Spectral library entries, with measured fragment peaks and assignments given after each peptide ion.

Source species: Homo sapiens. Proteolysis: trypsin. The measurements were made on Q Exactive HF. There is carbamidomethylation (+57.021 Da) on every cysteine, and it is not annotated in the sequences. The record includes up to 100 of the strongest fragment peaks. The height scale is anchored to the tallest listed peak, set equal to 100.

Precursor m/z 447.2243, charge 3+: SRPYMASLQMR
101.071	8	imm(Q)
102.055	14	?
104.053	18	imm(M)
110.072	9	?
115.087	5	?
120.081	43	?
128.107	9	?
129.102	17	?
130.065	4	?
130.086	17	?
136.076	100	imm(Y)
141.066	9	?
141.102	11	?
143.118	6	?
145.097	5	?
147.112	10	?
149.023	15	?
155.082	5	?
157.097	5	?
158.092	11	y(1)-NH3
159.076	11	?
159.092	11	?
159.113	19	?
167.034	5	?
169.097	11	?
170.059	9	?
173.092	13	?
173.129	15	?
175.120	41	y(1)
183.113	9	?
185.092	7	?
185.165	11	?
187.072	13	?
187.107	8	?
187.144	43	?
193.098	6	?
199.181	9	?
201.087	6	?
201.124	7	?
203.103	5	?
211.144	6	?
215.139	23	?
223.064	5	?
227.114	5	b(2)-NH3
229.155	5	?
237.123	6	?
244.140	6	b(2)
260.197	7	?
262.151	6	?
278.113	4	?
303.177	6	?
306.160	8	y(2)
326.208	5	?
332.157	5	?
349.183	50	?
356.720	7	?
359.027	7	?
361.026	29	?
374.708	4	?
391.711	6	?
409.220	14	?
417.191	4	y(3)-NH3
424.240	14	?
432.218	4	?
434.218	26	y(3)
442.299	6	?
476.260	8	a(4)
480.783	13	?
502.298	4	?
504.256	30	b(4)
517.274	5	?
522.302	5	?
531.309	20	?
535.283	41	?
547.300	16	y(4)
567.289	5	?
579.310	19	?
589.368	6	?
607.293	9	?
614.323	16	?
634.334	39	y(5)
635.297	21	b(5)
637.332	10	?
665.340	5	?
678.353	29	?
685.364	9	?
687.357	6	y(6)-H2O
690.357	8	?
691.308	8	?
705.369	18	y(6)
706.341	13	b(6)
707.356	6	?
708.366	19	?
712.436	6	?
748.408	6	?
775.355	6	b(7)-H2O
776.375	4	?
782.409	7	?
793.361	6	b(7)
832.451	7	?
Certainty: 99%

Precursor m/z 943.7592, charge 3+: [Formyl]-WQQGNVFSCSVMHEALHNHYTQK
196.073	14	?
201.124	12	?
215.082	100	b(1)
215.140	8	?
226.083	9	?
229.119	10	?
232.109	56	?
240.098	19	?
244.167	21	?
254.160	13	?
258.145	9	y(2)-NH3
275.173	8	y(2)
283.105	11	?
298.119	25	?
300.132	18	internal-QGN
303.114	10	?
315.145	22	a(2)
323.183	9	?
324.131	20	?
339.167	14	?
343.140	96	b(2)
357.178	17	?
358.165	13	?
360.169	17	?
376.220	25	y(3)
382.171	10	?
389.159	18	?
411.162	8	?
453.188	15	b(3)-H2O
454.172	8	b(3)-NH3
458.237	9	?
470.261	13	?
471.198	12	b(3)
504.249	10	?
510.219	10	b(4)-H2O
528.218	22	b(4)
539.285	24	y(4)
570.320	8	?
586.331	35	?
587.334	45	?
597.245	8	?
624.255	8	b(5)-H2O
676.342	15	y(5)
697.341	8	?
714.384	9	?
715.383	15	?
724.305	16	b(6)-NH3
741.332	54	b(6)
768.365	8	?
790.387	23	y(6)
814.453	11	?
910.435	8	?
917.434	8	?
927.439	32	y(7)
927.918	10	y(15)++
934.464	10	?
940.456	12	?
971.441	24	y(16)++
971.940	35	y(16)++ isotope
1035.971	11	y(17)-H2O++
1036.457	18	y(17)-NH3++
1040.524	17	y(8)
1041.541	17	?
1042.566	11	?
1044.975	62	y(17)++
1094.512	16	y(18)++
1098.598	12	?
1099.608	19	?
1100.595	13	?
1111.568	24	y(9)
1128.602	10	?
1152.028	13	?
1162.508	15	?
1171.032	8	y(20)-H2O++
1171.510	18	y(20)-NH3++
1172.541	16	?
1180.053	31	y(20)++
1180.547	55	y(20)++ isotope
1185.628	15	?
1186.656	25	?
1187.636	20	?
1188.620	11	?
1215.636	11	?
1227.052	14	?
1235.569	23	y(21)-NH3++
1240.584	18	?
1244.575	14	?
1299.612	8	?
1314.687	19	?
1315.680	39	?
1357.694	35	?
1358.666	33	?
1377.673	25	y(11)
1400.602	15	?
1414.745	11	?
1415.749	14	?
1416.726	10	?
1471.649	12	?
1497.738	12	?
1508.715	15	y(12)
Certainty: 90%